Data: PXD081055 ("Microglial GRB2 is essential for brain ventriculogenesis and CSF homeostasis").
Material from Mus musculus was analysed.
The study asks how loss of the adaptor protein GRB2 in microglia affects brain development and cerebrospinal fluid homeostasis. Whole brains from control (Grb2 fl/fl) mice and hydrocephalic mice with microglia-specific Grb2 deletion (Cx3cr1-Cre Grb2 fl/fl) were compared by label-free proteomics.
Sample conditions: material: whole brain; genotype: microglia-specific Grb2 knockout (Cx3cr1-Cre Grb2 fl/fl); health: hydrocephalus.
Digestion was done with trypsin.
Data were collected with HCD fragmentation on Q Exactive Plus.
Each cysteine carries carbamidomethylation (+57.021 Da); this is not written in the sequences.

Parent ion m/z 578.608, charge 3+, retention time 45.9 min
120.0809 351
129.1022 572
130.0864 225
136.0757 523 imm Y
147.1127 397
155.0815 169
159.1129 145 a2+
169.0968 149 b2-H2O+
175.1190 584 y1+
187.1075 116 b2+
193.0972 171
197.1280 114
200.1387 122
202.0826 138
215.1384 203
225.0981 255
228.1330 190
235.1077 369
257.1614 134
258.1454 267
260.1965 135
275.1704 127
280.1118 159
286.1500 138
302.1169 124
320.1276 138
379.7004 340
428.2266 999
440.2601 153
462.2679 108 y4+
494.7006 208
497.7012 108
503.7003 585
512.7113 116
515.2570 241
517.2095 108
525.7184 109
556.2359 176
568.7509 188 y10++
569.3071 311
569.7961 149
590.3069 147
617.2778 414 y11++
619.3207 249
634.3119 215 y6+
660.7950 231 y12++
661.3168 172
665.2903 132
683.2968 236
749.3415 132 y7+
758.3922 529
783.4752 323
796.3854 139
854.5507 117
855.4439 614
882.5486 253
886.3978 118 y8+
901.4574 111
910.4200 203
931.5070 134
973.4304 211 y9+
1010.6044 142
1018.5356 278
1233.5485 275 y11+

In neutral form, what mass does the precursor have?
The neutral mass is 1732.802 Da, from (m/z − 1.00728) × 3.

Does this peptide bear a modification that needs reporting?
No modifications to list.

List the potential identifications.
VSNLSPYSHDGDSLSR (confidence 0.99)

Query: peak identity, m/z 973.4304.
The signal at m/z 973.4304 is annotated y9+: the last 9 residues (SHDGDSLSR), charge 1+.

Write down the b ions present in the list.
b2.

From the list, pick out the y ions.
y1, y4, y6, y7, y8, y9, y10, y11 and y12.

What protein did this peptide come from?
Membrane-associated phosphatidylinositol transfer protein 1 (Pitpnm1, O35954), residues 493 to 508.